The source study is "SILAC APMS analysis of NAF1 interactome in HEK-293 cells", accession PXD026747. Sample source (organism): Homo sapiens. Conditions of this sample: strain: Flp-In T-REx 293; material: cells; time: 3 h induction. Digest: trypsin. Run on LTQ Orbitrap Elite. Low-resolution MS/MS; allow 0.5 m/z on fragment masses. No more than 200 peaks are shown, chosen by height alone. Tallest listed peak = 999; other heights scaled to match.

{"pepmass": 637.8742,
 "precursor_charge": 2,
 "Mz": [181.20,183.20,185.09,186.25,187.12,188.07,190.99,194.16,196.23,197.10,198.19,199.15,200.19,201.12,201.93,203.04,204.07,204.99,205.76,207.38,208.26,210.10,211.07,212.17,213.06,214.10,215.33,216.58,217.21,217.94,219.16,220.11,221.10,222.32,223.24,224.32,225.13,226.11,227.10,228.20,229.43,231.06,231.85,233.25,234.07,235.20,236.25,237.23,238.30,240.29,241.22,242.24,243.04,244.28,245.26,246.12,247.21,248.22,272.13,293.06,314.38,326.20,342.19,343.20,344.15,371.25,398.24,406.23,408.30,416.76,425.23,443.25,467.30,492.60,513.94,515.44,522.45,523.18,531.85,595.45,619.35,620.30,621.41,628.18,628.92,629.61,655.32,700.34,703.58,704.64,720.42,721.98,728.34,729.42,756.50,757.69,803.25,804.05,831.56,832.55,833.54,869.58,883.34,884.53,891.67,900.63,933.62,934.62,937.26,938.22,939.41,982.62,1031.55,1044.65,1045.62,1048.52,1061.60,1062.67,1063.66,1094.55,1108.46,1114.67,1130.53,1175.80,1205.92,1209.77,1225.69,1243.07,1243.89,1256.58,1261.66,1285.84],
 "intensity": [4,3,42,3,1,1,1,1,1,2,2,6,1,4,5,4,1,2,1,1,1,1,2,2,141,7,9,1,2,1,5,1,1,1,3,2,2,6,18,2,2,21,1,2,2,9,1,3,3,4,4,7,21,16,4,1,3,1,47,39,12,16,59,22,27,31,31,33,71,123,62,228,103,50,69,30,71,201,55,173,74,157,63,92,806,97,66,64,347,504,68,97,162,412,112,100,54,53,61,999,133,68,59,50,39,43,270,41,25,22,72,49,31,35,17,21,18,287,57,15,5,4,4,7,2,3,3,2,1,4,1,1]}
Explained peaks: 408.30 (y3+ +NIR[+6.0201]), 523.18 (y4+ +D), 832.55 (y7+ +PVI), 416.76 (y7++), 933.62 (y8+ +T), 467.30 (y8++), 1062.67 (y9+ +E), 531.85 (y9++), 213.06 (b2+ +VL), 342.19 (b3+ +E), 443.25 (b4+ +T), 619.35 (y5-NH3+), 1044.65 (y9-H2O+), 425.23 (b4-H2O+), 522.45 (b5-H2O+), 628.92 (prec-H2O++), 833.54 (y7+ isotope), 934.62 (y8+ isotope), 1063.66 (y9+ isotope)
Peptide: VLETPVIDNIR[+6.0201]
Conf.: 0.99
Modifications: a heavy SILAC label on R11; Calculated monoisotopic mass: 1273.7337 Da; Mass error: +0.1 ppm; Matched intensity: 49%; Protein's organism: Homo sapiens